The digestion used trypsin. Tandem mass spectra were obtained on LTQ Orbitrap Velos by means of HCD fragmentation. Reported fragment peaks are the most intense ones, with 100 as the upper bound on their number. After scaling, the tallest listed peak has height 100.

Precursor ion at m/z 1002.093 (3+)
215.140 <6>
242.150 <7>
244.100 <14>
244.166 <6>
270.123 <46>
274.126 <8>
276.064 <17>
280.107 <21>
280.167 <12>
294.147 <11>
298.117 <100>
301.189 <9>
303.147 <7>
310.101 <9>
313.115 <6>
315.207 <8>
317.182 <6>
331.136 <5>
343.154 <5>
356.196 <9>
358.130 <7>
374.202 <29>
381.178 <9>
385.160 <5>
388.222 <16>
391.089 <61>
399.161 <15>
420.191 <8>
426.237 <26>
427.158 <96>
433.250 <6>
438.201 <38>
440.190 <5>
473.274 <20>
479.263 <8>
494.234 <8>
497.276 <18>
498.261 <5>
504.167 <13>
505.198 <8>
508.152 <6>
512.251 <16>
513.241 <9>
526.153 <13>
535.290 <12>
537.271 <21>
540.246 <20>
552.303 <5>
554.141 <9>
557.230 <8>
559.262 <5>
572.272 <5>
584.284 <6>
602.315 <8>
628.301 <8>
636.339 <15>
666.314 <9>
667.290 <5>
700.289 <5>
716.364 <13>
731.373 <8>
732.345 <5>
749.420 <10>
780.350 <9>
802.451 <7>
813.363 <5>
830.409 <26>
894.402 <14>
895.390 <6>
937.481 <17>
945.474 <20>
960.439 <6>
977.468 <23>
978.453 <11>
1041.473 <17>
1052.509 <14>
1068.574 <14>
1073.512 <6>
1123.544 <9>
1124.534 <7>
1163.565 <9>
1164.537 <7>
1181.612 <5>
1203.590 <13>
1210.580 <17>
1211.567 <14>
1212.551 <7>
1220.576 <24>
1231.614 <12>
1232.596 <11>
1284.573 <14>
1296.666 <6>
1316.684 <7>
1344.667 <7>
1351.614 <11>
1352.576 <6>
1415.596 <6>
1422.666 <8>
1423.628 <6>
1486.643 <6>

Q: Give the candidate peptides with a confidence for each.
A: [Gln->pyro-Glu]-QWEIC[Carbamidomethyl]DDYPSLQAMGWFNNEVGSM[Oxidation]K (confidence 0.99)

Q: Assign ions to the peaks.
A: a2 at 270.12, b2-H2O at 280.11, y2 at 294.15, b2 at 298.12, y3-CH4SO at 317.18, y4-CH4SO at 374.20, y3 at 381.18, int. C[Carbamidomethyl]DD at 391.09, a3 at 399.16, y4-H2O at 420.19, int. PSLQ at 426.24, b3 at 427.16, y4 at 438.20, y5-CH4SO at 473.27, a4 at 512.25, y5 at 537.27, b4 at 540.25, y6-CH4SO at 602.32, y6 at 666.31, b5 at 700.29, y7 at 780.35, y8 at 894.40, y9-CH4SO at 977.47, y9 at 1041.47, y11-CH4SO at 1220.58, y11 at 1284.57, y12-CH4SO at 1351.61, y12 at 1415.60, y13 at 1486.64
Likely also present: YRLPSNVDQSALSC[Carbamidomethyl]SLSADGMLTFSGPK [z=3] - y2 at 244.17, y3 at 301.19, y5 at 535.29, y6 at 636.34, y7 at 749.42, y9 at 937.48, b8 at 945.47, y10 at 1052.51, y11 at 1123.54, y12 at 1210.58